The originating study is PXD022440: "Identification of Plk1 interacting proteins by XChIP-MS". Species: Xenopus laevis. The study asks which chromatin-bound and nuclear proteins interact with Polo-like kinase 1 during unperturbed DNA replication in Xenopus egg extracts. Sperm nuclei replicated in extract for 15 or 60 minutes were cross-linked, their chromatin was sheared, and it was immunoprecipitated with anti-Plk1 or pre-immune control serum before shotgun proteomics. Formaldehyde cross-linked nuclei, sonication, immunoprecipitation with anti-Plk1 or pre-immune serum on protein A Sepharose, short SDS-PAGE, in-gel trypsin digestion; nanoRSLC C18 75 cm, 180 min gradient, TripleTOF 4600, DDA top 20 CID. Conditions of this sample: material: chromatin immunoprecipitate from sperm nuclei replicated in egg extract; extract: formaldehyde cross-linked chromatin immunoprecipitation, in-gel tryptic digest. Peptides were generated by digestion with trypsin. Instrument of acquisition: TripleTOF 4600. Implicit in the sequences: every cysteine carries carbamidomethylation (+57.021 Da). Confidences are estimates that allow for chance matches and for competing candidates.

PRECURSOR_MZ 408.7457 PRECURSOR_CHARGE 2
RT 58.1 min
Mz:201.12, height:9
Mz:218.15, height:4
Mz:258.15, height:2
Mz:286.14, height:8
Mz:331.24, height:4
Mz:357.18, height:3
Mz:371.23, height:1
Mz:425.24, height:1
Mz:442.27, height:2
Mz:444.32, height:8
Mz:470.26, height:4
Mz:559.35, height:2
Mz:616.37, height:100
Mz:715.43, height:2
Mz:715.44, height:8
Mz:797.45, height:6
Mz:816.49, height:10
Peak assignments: {"201.12": "b2", "218.15": "y2", "258.15": "b3", "286.14": "internal GDI", "331.24": "y3", "444.32": "y4", "559.35": "y5", "616.37": "y6", "715.43": "y7", "816.49": "p"}
Top hit: TVGDILAK, 0.99
Mods: none
Elemental formula: C36H65N9O12
Calculated monoisotopic mass: 815.4753 Da
Stretches of unproven order: A7-K8